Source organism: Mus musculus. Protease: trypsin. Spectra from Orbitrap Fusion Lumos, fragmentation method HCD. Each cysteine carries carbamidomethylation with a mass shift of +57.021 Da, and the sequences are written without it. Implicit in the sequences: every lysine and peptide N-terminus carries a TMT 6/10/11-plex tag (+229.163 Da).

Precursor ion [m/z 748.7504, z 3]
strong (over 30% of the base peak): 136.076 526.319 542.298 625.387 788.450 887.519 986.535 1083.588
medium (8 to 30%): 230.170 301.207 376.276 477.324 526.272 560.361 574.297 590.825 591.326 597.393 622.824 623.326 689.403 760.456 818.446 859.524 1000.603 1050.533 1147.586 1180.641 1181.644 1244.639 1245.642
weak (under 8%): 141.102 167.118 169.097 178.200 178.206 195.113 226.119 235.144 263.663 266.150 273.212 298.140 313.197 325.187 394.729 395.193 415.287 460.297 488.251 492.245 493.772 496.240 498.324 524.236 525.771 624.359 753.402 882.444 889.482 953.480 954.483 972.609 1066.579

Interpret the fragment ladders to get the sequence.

Precursor record: m/z 748.7504 | charge 3+ | neutral mass 2243.229 Da.

y fragments, read from the C-terminus, starting with one water and one proton (19.018):
y1 376.276: +357.258 = K(+229.16)
y2 477.324: +101.048 = T
y3 624.359: +147.035 = M(+15.99)
y4 753.402: +129.043 = E
y5 882.444: +129.042 = E
y6 953.480: +71.036 = A
y7 1050.533: +97.053 = P
y8 1147.586: +97.053 = P
y9 1244.639: +97.053 = P
Remaining mass between the last y ion and MH+: 999.60 = a stretch of undetermined residues

The b ions, taken from the N-terminus, build up from a proton (1.007):
b1 301.207: +300.200 = A with the terminal +229.16
b3 526.319: +225.112 = a gap consistent with P + Q
b4 625.387: +99.068 = V
b5 788.450: +163.063 = Y
b6 887.519: +99.069 = V
b7 1000.603: +113.084 = L/I

What the steps support is A<gap 225.112>VYVLPPPAEEM[Oxidation]TK; they leave the rest open. L = Leu or Ile.

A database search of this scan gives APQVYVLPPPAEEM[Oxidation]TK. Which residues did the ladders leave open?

The gap of 225.112 is PQ, calculated 225.111.
Total: 2243.228 Da calculated, 2243.229 Da from the precursor.

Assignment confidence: high
Ions assigned:
* 136.076 = Y immonium
* 141.102 = int(PA-CO)
* 167.118 = int(PP-CO)
* 169.097 = int(PA)
* 195.113 = int(PP)
* 226.119 = int(PQ)
* 230.170 = intact tag
* 266.150 = int(PPA)
* 273.212 = a1
* 298.140 = int(PAE)
* 301.207 = b1
* 325.187 = int(PQV)
* 376.276 = y1
* 395.193 = int(PPAE)
* 460.297 = y2-NH3
* 477.324 = y2
* 488.251 = int(PQVY)
* 492.245 = int(PPPAE)
* 493.772 = y7-CH4SO²⁺
* 498.324 = a3
* 524.236 = int(PPAEE)
* 525.771 = y7²⁺
* 526.272 = y7²⁺+i
* 526.319 = b3
* 542.298 = y8-CH4SO²⁺
* 560.361 = y3-CH4SO
* 574.297 = y8²⁺
* 590.825 = y9-CH4SO²⁺
* 591.326 = y9-CH4SO²⁺+i
* 597.393 = a4
* 622.824 = y9²⁺
* 623.326 = y9²⁺+i
* 624.359 = y3
* 625.387 = b4
* 689.403 = y4-CH4SO
* 753.402 = y4
* 760.456 = a5
* 788.450 = b5
* 818.446 = y5-CH4SO
* 859.524 = a6
* 882.444 = y5
* 887.519 = b6
* 889.482 = y6-CH4SO
* 953.480 = y6
* 954.483 = y6+i
* 972.609 = a7
* 986.535 = y7-CH4SO
* 1000.603 = b7
* 1050.533 = y7
* 1083.588 = y8-CH4SO
* 1147.586 = y8
* 1180.641 = y9-CH4SO
* 1181.644 = y9-CH4SO+i
* 1244.639 = y9
* 1245.642 = y9+i